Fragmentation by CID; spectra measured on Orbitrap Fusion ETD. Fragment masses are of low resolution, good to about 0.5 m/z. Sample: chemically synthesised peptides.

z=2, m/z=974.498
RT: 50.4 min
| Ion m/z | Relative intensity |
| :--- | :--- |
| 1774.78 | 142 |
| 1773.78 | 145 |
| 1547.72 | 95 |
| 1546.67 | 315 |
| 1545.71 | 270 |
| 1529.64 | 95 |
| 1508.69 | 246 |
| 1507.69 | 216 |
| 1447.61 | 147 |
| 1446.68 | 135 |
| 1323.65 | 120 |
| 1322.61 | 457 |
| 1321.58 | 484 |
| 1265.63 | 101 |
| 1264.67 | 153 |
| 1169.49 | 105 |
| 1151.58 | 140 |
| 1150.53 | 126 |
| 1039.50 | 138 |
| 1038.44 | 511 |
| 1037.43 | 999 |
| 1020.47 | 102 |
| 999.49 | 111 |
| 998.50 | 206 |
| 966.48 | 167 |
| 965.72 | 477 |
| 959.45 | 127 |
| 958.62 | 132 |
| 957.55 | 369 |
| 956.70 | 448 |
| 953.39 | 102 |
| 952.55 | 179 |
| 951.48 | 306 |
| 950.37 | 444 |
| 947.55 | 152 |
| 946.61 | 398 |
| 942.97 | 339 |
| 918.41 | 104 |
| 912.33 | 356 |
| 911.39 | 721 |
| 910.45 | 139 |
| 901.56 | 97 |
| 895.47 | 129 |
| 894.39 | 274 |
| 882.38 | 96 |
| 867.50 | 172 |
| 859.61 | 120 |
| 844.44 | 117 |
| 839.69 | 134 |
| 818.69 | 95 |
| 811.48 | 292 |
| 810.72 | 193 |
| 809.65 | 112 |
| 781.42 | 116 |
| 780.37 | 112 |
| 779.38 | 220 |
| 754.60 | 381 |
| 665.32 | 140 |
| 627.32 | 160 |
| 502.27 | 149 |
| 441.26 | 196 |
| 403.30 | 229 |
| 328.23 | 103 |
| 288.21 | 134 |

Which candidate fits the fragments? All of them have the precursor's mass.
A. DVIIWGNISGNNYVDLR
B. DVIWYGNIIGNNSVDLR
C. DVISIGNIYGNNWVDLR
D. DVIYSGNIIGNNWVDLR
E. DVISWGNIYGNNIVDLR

Answer: A

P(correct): 0.99
Ions assigned: y(2) at 288.21 | b(3) at 328.23 | y(3) at 403.30 | b(4) at 441.26 | y(4) at 502.27 | b(5) at 627.32 | y(5) at 665.32 | y(13)(2+) at 754.60 | y(6) at 779.38 | b(7)-NH3 at 781.42 | y(15)(2+) at 867.50 | b(8)-NH3 at 894.39 | b(8)-NH3 M+1 at 895.47 | b(8) at 911.39 | b(8) M+1 at 912.33 | y(8) at 950.37 | y(8) M+1 at 951.48 | p-H2O(2+) at 965.72 | b(9) at 998.50 | b(9) M+1 at 999.49 | y(9)-NH3 at 1020.47 | y(9) at 1037.43 | y(9) M+1 at 1038.44 | y(10) at 1150.53 | b(11)-H2O at 1151.58 | b(11) at 1169.49 | y(11) at 1264.67 | y(11) M+1 at 1265.63 | y(12) at 1321.58 | y(12) M+1 at 1322.61 | b(13) at 1446.68 | b(13) M+1 at 1447.61 | y(13) at 1507.69 | y(13) M+1 at 1508.69 | b(14) at 1545.71 | b(14) M+1 at 1546.67 | b(16) at 1773.78 | b(16) M+1 at 1774.78